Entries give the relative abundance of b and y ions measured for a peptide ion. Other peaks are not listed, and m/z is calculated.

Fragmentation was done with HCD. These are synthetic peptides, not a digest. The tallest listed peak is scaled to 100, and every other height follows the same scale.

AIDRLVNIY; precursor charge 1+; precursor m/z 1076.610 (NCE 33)
185.128	9	b2+
300.155	6	b3+
456.257	35	b4+
569.341	11	b5+
668.409	10	b6+
777.462	100	y6+
782.452	31	b7+
892.489	7	y7+
895.536	23	b8+

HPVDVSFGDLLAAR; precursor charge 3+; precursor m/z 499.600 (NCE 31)
175.119	18	y1+
215.642	3	y4++
235.119	12	b2+
246.156	14	y2+
272.184	4	y5++
317.193	78	y3+
318.161	2	b6++
334.187	3	b3+
420.206	3	b8++
430.277	100	y4+
431.743	2	y8++
449.214	12	b4+
534.261	2	b10++
543.361	33	y5+
548.283	25	b5+
635.315	40	b6+
658.388	26	y6+
715.410	56	y7+
782.383	5	b7+
839.405	5	b8+
862.478	11	y8+
949.510	2	y9+
954.432	40	b9+
1067.516	12	b10+

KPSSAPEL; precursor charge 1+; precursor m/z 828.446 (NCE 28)
226.155	12	b2+
313.187	5	b3+
358.197	30	y3+
400.219	5	b4+
429.234	6	y4+
471.256	100	b5+
568.309	4	b6+
603.298	4	y6+
697.352	13	b7+
700.351	22	y7+

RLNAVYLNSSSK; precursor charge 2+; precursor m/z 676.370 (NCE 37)
147.113	42	y1+
234.145	64	y2+
270.192	3	b2+
321.177	34	y3+
359.206	11	b6++
384.235	5	b3+
408.209	30	y4+
415.748	4	b7++
455.272	19	b4+
472.769	2	b8++
516.285	6	b9++
522.252	20	y5+
554.341	73	b5+
635.336	10	y6+
717.404	100	b6+
798.399	9	y7+
830.488	57	b7+
897.468	1	y8+
944.531	36	b8+
968.505	1	y9+
1031.563	12	b9+
1082.548	2	y10+
1118.595	12	b10+
1195.632	1	y11+
1205.627	8	b11+

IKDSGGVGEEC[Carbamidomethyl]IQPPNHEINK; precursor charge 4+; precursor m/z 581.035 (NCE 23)
147.113	3	y1+
214.119	2	y5+++
242.186	4	b2+
261.156	3	y2+
329.182	7	b7++
357.693	5	b8++
397.216	2	y10+++
422.214	18	b9++
444.245	2	b4+
450.559	12	y11+++
474.749	64	y8++
486.735	21	b10++
493.573	22	y12+++
501.267	2	b5+
536.588	5	y13+++
538.778	20	y9++
555.595	24	y14+++
558.288	26	b6+
566.751	12	b11++
588.618	4	y15+++
595.320	34	y10++
623.293	3	b12++
626.632	2	y17+++
640.341	3	y5+
655.643	1	y18+++
657.357	52	b7+
675.335	100	y11++
687.322	4	b13++
693.985	4	y19+++
714.378	22	b8+
736.683	5	y20+++
739.856	80	y12++
804.378	18	y13++
832.888	44	y14++
843.421	18	b9+
851.437	3	y7+
948.490	33	y8+
972.463	6	b10+
1076.548	3	y9+
1132.494	4	b11+

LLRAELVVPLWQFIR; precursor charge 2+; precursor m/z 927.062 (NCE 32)
175.119	74	y1+
227.175	20	b2+
383.277	43	b3+
583.356	28	b5+
795.509	15	b7+
894.577	62	b8+
959.546	100	y7+
1058.615	44	y8+
1157.683	26	y9+
1270.767	55	y10+
1470.847	18	y12+

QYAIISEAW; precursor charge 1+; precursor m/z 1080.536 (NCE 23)
205.097	1	y1+
276.134	4	y2+
292.129	8	b2+
363.166	25	b3+
476.250	75	b4+
492.209	10	y4+
589.334	76	b5+
605.293	31	y5+
676.366	20	b6+
718.377	15	y6+
789.414	11	y7+
805.409	47	b7+
876.446	100	b8+
952.477	1	y8+

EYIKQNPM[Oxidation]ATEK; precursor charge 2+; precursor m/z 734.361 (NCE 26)
147.113	20	y1+
276.155	17	y2+
293.113	93	b2+
377.203	26	y3+
406.197	36	b3+
448.240	18	y4+
531.766	87	y9++
534.292	11	b4+
588.308	78	y10++
595.276	3	y5+
661.308	3	b11++
662.351	28	b5+
669.840	31	y11++
692.328	82	y6+
776.394	34	b6+
806.371	73	y7+
934.430	100	y8+
1020.482	4	b8+
1062.525	69	y9+
1091.519	9	b9+
1175.609	18	y10+
1192.567	4	b10+
1321.609	12	b11+

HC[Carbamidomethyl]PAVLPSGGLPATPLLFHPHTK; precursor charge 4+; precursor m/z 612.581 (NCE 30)
147.113	19	y1+
233.597	5	b4++
298.097	73	b2+
385.219	14	y3+
453.591	18	y12+++
466.187	22	b4+
482.272	48	y4+
545.314	35	y9++
565.255	97	b5+
590.661	38	y17+++
595.838	8	y10++
678.339	100	b6+
679.883	79	y12++
766.399	25	y6+
793.446	15	y15++
879.484	15	y7+
885.489	28	y17++
976.467	22	b10+
1089.620	56	y9+
1190.668	8	y10+
1358.758	26	y12+